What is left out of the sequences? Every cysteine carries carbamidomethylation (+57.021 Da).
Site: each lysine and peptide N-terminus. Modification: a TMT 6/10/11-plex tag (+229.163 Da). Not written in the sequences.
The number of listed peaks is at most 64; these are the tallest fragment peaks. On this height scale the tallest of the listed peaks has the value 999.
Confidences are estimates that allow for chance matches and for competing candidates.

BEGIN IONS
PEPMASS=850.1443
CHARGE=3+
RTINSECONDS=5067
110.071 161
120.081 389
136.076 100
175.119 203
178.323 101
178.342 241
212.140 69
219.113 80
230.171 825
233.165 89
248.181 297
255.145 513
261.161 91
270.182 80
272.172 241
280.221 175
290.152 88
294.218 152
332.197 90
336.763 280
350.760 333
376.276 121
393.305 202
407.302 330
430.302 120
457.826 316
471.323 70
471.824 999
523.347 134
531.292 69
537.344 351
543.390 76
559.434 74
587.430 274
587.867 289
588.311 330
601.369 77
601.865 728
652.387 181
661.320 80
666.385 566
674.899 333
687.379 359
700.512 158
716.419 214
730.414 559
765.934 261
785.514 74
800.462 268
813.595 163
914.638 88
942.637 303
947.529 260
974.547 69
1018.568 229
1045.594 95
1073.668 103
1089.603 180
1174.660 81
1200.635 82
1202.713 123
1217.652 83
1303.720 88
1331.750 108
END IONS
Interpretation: KLLEMEEQAAFLVGSATPR (confidence 99%)
Modifications: only the fixed ones; Precursor error: -1.0 ppm; Bond coverage: 16 of 18; Taxon: Homo sapiens; Observed mass: 2547.411 Da; Residues the ladder does not order: S15-T17
Assignments: imm. F = 120.081; y1 = 175.119; internal-AF = 219.113; tag ion = 230.171; internal-FL-CO = 233.165; y2-NH3 = 255.145; internal-FL = 261.161; internal-LVG = 270.182; y2 = 272.172; internal-AAF = 290.152; b1++ = 294.218; internal-AFL = 332.197; b2++ = 350.760; b3++ = 407.302; b4++ = 471.824; y5 = 531.292; b5++ = 537.344; a1 = 559.434; b1 = 587.430; y6 = 588.311; b6++ = 601.865; b7++ = 666.385; y7 = 687.379; b2 = 700.512; b8++ = 730.414; b9++ = 765.934; y8 = 800.462; b3 = 813.595; b4 = 942.637; y9 = 947.529; y10 = 1018.568; b5 = 1073.668; y11 = 1089.603; y12-NH3 = 1200.635; b6 = 1202.713; y12 = 1217.652

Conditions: organism=Homo sapiens. Conditions of this sample: material: lower extremity artery. Digestion: trypsin. Peptides were fragmented with HCD and the spectra were recorded on TripleTOF 5600.